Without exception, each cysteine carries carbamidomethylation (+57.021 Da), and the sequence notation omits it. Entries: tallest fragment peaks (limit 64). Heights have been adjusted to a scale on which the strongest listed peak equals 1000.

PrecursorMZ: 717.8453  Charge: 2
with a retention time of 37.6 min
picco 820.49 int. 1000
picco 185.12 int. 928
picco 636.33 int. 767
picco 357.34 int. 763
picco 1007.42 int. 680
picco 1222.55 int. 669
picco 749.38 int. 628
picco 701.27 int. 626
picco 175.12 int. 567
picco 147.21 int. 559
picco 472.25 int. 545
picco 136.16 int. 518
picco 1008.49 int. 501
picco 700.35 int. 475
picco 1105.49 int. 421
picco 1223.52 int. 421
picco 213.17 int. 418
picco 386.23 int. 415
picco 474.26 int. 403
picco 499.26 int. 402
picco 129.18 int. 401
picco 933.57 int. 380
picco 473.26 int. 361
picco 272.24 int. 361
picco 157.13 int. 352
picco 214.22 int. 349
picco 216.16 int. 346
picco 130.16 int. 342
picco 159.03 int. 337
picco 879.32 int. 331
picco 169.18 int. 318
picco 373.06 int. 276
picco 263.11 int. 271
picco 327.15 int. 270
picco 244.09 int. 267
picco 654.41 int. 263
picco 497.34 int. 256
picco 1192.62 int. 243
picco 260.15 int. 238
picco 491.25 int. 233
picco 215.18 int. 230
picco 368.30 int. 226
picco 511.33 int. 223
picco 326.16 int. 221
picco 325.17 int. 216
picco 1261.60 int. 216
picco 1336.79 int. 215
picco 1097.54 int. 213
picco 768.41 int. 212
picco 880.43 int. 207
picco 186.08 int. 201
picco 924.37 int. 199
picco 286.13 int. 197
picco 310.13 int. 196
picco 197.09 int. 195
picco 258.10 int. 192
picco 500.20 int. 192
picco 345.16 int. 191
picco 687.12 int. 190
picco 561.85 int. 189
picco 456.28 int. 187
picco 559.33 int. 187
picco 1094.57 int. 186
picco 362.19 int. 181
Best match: LVNTPYVDNSYK with a sodium ion in place of a proton (+21.982 Da) (unlocalised) (90%)
Neutral mass: 1433.676 Da
Interpreted peaks: y1+ at 147.21, y4+ at 511.33, y8+ at 1007.42, y10+ at 1222.55, b2+ at 213.17, b3+ at 327.15, b8+ at 924.37, y1-H2O+ at 129.18, a2+ at 185.12, a5+ at 497.34, a10+ at 1097.54, y2+ or b3-NH3+ at 310.13, immonium Y at 136.16, y8+ isotope at 1008.49, y10+ isotope at 1223.52

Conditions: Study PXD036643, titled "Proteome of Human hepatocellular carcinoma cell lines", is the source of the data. The sample was prepared from Homo sapiens. Experimental condition: run type: fraction series; strain: HCCLM3; material: cultured cells; health: hepatocellular carcinoma; medium: DMEM with 10% fetal bovine serum; extract: whole-cell lysate tryptic peptides, high-pH reversed-phase fractionated; fraction: 4. Enzymatic digestion was performed using trypsin. Instrument: Q Exactive HF (fragmentation by HCD). Fragment masses are of low resolution, good to about 0.5 m/z.